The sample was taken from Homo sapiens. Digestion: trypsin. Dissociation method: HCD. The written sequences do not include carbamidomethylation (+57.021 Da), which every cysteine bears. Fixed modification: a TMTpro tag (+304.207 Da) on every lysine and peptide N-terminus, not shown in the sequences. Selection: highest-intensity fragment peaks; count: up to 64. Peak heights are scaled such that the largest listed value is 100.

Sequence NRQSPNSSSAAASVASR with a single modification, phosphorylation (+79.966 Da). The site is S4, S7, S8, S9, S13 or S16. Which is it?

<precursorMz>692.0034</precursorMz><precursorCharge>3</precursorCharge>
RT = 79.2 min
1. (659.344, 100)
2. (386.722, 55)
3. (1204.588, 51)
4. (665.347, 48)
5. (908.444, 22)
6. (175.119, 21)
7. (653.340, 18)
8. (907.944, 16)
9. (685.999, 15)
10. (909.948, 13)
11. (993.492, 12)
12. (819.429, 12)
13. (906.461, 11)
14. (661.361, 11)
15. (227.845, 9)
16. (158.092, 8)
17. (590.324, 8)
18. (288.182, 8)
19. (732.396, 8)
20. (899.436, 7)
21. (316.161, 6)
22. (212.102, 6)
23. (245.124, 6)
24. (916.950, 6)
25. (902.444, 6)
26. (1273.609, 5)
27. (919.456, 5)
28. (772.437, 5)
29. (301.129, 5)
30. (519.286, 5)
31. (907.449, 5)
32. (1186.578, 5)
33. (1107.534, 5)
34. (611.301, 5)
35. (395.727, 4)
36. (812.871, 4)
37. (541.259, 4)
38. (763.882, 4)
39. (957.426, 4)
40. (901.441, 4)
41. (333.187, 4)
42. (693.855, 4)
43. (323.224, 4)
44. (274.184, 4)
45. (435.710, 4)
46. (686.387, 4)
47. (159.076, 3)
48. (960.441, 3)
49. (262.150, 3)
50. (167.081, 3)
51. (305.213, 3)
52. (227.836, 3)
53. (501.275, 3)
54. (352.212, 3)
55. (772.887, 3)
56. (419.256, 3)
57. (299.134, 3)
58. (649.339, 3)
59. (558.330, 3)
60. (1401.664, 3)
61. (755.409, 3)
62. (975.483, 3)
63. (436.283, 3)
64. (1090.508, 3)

There is a fit between y11 at 993.492, y12 at 1107.534 and y13 at 1204.588 and S4, and none between y11 at 993.492, y12 at 1107.534 and y13 at 1204.588 and S7. Ion evidence (y10 at 906.461, y11 at 993.492 and y13 at 1204.588) fits S4, not S8. y9 at 819.429, y11 at 993.492 and y13 at 1204.588 will fit S4 but will not fit S9. Result: site S4, NRQS(ph)PNSSSAAASVASR.

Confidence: confident, 99%
Assigned peaks: 158.092 y1-NH3, 159.076 internal SA, 175.119 y1, 212.102 internal PN, 245.124 y2-NH3, 262.150 y2, 288.182 b2++, 299.134 internal PNS, 305.213 whole tag, 316.161 y3-NH3, 333.187 y3, 352.212 b3++, 386.722 b4-H3PO4++, 419.256 b1, 435.710 b4++, 501.275 y5-H2O, 519.286 y5, 541.259 b6++, 558.330 b2-NH3, 590.324 y6, 659.344 prec-H3PO4+++, 661.361 y7, 685.999 prec-H2O+++, 686.387 b3-NH3, 693.855 b11-H3PO4++, 732.396 y8, 772.437 b4-H3PO4, 772.887 b13-H3PO4++, 812.871 b13-H2O++, 819.429 y9, 906.461 y10, 975.483 y11-H2O, 993.492 y11, 1090.508 y12-NH3, 1107.534 y12, 1186.578 y13-H2O, 1204.588 y13, 1273.609 y14-H3PO4, 1401.664 y15-H3PO4